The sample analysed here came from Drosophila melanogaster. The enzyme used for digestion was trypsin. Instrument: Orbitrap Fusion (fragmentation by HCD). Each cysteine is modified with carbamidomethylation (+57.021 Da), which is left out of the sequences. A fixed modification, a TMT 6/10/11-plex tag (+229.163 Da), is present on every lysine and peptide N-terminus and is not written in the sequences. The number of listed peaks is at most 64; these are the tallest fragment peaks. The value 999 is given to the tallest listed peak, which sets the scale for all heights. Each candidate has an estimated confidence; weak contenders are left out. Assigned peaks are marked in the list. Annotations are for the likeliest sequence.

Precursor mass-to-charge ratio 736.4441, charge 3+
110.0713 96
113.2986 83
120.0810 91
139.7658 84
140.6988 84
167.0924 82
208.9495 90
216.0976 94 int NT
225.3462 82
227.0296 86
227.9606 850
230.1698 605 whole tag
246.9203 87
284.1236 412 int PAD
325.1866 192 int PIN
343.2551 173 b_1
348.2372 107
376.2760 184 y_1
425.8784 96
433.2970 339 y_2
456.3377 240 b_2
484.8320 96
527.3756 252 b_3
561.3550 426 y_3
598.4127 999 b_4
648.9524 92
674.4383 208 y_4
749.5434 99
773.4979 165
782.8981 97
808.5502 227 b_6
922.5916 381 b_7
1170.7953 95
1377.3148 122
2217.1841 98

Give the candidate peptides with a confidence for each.
ILAAPINPADINTIQGK
Confidence: 99%

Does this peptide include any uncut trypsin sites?
There are none.